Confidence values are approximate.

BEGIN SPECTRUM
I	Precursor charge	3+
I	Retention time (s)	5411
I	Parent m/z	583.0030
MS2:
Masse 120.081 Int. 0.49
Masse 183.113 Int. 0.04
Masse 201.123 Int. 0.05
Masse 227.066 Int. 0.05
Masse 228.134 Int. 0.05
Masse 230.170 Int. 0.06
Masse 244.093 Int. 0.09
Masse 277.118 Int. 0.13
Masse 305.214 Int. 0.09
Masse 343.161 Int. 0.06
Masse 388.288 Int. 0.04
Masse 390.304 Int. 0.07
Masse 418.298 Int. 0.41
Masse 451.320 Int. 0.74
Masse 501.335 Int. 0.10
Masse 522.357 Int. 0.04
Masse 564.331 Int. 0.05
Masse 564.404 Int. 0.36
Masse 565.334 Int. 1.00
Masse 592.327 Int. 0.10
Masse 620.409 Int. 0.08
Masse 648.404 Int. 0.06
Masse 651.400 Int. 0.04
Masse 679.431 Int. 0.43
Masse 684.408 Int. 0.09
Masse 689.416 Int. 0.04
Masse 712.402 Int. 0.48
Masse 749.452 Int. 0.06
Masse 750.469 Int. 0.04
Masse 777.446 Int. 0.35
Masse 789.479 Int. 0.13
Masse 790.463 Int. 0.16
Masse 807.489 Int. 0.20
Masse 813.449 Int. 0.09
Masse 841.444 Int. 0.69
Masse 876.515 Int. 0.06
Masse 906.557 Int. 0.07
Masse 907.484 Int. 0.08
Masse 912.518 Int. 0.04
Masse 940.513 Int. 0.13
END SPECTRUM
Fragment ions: y1 +K[TMTpro] at 451.320, y2 +L at 564.404, y3 +D at 679.431, y4 +Q at 807.489, y5 +V at 906.557, b1 +[TMTpro]-I at 418.298, b2 +M[Oxidation] at 565.334, b3 +F at 712.402, b4 +E at 841.444, b5 +V at 940.513, y4-H2O at 789.479, y4-NH3 at 790.463, b2-CH4SO at 501.335, b3-CH4SO at 648.404, b4-CH4SO at 777.446, b5-CH4SO at 876.515, a1 at 390.304, a3 at 684.408, a4 at 813.449, a5 at 912.518, int(VQ) at 228.134, int(QD) at 244.093, int(FE) at 277.118, int(VQD) at 343.161, F immonium at 120.081, tag ion at 305.214
Call: [TMTpro]-IM[Oxidation]FEVQDLK[TMTpro]
Confidence: 99%
Precursor error: -0.6 ppm
Explained intensity: 90%
Neutral mass: 1745.987 Da
Stretches of unproven order: none

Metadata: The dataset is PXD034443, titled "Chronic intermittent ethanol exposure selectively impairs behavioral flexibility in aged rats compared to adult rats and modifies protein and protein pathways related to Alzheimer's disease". organism=Rattus norvegicus. The sample: material: hippocampus; time: young adult (8 weeks old at start); tmt mix: ethanol gavage and water gavage rats; fraction: 7. Proteolytic enzyme: trypsin. The peptides were measured on Q Exactive HF.